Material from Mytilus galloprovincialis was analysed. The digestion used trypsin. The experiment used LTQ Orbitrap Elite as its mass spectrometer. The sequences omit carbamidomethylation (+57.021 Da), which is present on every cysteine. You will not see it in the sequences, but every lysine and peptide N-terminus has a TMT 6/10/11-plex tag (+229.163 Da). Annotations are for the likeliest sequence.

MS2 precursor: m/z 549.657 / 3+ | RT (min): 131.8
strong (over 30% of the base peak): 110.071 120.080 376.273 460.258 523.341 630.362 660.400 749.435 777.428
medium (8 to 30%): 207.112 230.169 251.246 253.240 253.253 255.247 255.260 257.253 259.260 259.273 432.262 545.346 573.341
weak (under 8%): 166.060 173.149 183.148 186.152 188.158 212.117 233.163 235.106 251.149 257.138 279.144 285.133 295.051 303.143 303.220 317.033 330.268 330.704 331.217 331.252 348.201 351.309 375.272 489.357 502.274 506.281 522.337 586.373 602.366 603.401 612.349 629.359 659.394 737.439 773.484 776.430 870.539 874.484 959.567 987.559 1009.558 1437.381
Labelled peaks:
110.071 → imm H
120.080 → imm F
230.169 → cleaved tag
251.149 → int. IH
257.138 → int. HF-CO
285.133 → int. HF
303.220 → a1
330.704 → y3^2+
331.217 → b1
348.201 → int. PIH
376.273 → y1
432.262 → a2
460.258 → b2
523.341 → y2
545.346 → a3
573.341 → b3
602.366 → a4
612.349 → b4-H2O
630.362 → b4
660.400 → y3
749.435 → a5
773.484 → y4
777.428 → b5
870.539 → y5
874.484 → b6
959.567 → a7
987.559 → b7
Leading candidate: TEIGFPIHFK - 0.99
Modified residues: only the fixed ones
Elemental formula: C74[13C]8H125N15[15N]2O18
Calculated mass: 1645.9598 Da
Share of listed intensity explained: 72%
Cleavages seen: 9 of 9
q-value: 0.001
Neutral mass: 1645.949 Da
Specificity: one end was not made by the enzyme
Residues whose order the peaks leave open: none